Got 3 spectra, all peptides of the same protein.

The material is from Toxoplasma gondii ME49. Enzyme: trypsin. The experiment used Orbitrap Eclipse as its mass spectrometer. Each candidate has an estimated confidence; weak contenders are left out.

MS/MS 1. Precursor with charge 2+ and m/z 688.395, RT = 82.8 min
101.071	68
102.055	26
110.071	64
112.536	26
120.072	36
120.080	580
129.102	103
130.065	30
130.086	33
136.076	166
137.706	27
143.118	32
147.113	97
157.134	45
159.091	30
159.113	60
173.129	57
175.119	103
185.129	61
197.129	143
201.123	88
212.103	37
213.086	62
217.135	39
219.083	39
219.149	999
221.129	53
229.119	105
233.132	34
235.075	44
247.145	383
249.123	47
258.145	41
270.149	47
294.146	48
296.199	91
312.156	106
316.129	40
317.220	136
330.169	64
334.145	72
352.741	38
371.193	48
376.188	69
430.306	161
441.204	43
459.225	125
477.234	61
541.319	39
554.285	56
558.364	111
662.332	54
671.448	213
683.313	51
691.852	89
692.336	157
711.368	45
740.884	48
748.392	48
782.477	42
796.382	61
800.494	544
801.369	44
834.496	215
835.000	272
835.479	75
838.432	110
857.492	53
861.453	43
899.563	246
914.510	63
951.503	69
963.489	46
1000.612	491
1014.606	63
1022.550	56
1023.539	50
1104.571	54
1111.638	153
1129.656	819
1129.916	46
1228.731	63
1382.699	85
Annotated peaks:
| m/z | ion |
|---|---|
| 101.071 | imm. Q |
| 102.055 | imm. E |
| 120.080 | imm. F |
| 129.102 | y_1-H2O |
| 130.086 | y_1-NH3 |
| 147.113 | y_1 |
| 173.129 | internal TV-CO |
| 201.123 | internal TV |
| 219.149 | a_2 |
| 229.119 | internal VE |
| 247.145 | b_2 |
| 312.156 | internal VET-H2O |
| 317.220 | y_3 |
| 330.169 | internal VET |
| 371.193 | internal ELQ |
| 376.188 | b_3 |
| 430.306 | y_4 |
| 459.225 | b_4-H2O |
| 477.234 | b_4 |
| 558.364 | y_5 |
| 671.448 | y_6 |
| 782.477 | y_7-H2O |
| 800.494 | y_7 |
| 899.563 | y_8 |
| 1000.612 | y_9 |
| 1111.638 | y_10-H2O |
| 1129.656 | y_10 |
| 1228.731 | y_11 |
Sequence: FVETVELQIGLK
Assignment confidence: very high

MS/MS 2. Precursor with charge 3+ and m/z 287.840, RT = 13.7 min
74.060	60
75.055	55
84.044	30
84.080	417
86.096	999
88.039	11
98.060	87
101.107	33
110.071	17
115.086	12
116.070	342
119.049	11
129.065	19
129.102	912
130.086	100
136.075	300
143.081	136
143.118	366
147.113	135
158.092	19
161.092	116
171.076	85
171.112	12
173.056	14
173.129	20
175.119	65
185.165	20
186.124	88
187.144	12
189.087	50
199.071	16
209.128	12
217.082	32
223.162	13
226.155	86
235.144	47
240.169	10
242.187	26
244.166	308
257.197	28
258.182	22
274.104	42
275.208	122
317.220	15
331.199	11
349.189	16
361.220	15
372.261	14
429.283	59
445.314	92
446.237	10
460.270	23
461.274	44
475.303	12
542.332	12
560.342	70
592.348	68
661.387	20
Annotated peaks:
| m/z | ion |
|---|---|
| 74.060 | y_1 2+ |
| 84.080 | imm. K-NH3 |
| 86.096 | imm. L/I |
| 88.039 | imm. D |
| 101.107 | imm. K |
| 129.102 | y_1-H2O |
| 130.086 | y_1-NH3 |
| 147.113 | y_1 |
| 173.129 | a_2 |
| 223.162 | y_4 2+ |
| 257.197 | y_2-H2O |
| 258.182 | y_2-NH3 |
| 274.104 | internal TDG |
| 275.208 | y_2 |
| 331.199 | y_6 2+ |
| 445.314 | y_4 |
| 542.332 | y_5-H2O |
| 560.342 | y_5 |
| 661.387 | y_6 |
Sequence: LSTDGLKK
Assignment confidence: very high

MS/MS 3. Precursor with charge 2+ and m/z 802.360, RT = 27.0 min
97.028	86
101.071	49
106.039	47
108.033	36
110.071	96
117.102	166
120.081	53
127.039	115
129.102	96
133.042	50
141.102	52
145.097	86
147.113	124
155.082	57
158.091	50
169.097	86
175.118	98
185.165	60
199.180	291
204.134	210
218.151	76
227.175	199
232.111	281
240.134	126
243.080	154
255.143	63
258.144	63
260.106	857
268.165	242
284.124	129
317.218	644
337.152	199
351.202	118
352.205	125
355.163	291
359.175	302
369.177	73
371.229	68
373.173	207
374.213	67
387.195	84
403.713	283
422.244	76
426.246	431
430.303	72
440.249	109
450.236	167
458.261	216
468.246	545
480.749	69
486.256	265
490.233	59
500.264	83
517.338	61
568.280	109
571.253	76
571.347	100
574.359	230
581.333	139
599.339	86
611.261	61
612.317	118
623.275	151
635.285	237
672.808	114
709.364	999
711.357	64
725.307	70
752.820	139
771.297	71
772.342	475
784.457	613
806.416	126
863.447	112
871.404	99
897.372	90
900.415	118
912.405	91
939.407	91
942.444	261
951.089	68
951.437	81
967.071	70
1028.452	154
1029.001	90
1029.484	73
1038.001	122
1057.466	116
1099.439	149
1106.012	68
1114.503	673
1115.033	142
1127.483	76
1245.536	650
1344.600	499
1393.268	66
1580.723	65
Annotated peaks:
| m/z | ion |
|---|---|
| 101.071 | imm. Q |
| 110.071 | imm. H |
| 129.102 | y_1-H2O |
| 133.042 | imm. C(cam) |
| 147.113 | y_1 |
| 218.151 | y_2 |
| 232.111 | a_2 |
| 260.106 | b_2 |
| 359.175 | b_3 |
| 623.275 | y_11 2+ |
| 635.285 | y_5 |
| 672.808 | y_12 2+ |
| 752.820 | y_13 2+ |
| 772.342 | y_6 |
| 871.404 | y_7 |
| 942.444 | y_8 |
| 1057.466 | y_9 |
| 1114.503 | y_10 |
| 1245.536 | y_11 |
| 1344.600 | y_12 |
Sequence: VC(cam)VMGDAVHC(cam)EQAK
Assignment confidence: high

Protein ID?
Ribosomal protein (RPL10A, A0A125YJN7).

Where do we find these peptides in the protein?
LSTDGLKK (4-11), FVETVELQIGLK (27-38), VCVMGDAVHCEQAK (64-77).

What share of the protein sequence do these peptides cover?
Out of 217 residues, 34; that is 16%.